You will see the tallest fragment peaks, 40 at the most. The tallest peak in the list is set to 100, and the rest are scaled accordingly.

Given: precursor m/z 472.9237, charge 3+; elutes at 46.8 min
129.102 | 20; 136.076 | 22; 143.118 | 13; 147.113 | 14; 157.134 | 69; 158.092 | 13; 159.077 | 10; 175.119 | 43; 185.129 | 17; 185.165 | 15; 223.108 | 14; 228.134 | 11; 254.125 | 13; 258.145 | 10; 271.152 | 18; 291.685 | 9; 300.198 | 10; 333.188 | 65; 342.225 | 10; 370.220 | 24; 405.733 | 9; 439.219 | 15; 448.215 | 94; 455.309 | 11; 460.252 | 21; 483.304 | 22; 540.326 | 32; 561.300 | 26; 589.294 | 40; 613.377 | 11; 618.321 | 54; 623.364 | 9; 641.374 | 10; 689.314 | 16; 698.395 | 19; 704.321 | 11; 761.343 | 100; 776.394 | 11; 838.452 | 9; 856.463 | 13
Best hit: NRVIGTGTGLDSAR 99%
Mods: none
Molecular formula: C57H101N21O21
Monoisotopic mass: 1415.7481 Da
Mass error: +0.8 ppm
Matched intensity: 56%
Backbone bonds with an ion: 11 of 13
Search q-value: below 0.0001
Protein's organism: Fusobacterium nucleatum
Neutral mass: 1415.749 Da
Order not shown by the fragments: N1-R2, S12-A13
Labelled peaks: 158.092 (y1-NH3), 159.077 (int GT), 175.119 (y1), 254.125 (b2-NH3), 271.152 (b2), 333.188 (y3), 342.225 (a3), 370.220 (b3), 439.219 (y9++), 448.215 (y4), 455.309 (a4), 483.304 (b4), 540.326 (b5), 561.300 (y5), 613.377 (a6), 618.321 (y6), 623.364 (b6-H2O), 641.374 (b6), 698.395 (b7), 776.394 (y8), 838.452 (b9-H2O), 856.463 (b9)

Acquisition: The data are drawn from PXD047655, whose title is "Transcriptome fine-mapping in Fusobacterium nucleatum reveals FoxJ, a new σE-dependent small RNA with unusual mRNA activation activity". Sample: Fusobacterium nucleatum subsp. nucleatum ATCC 23726. Sample conditions: strain: ATCC 23726; material: cells; genome: NZ_CP028109.1. Proteins were proteolysed with trypsin. The peptide ions were fragmented by HCD; the mass spectrometer was Orbitrap Fusion.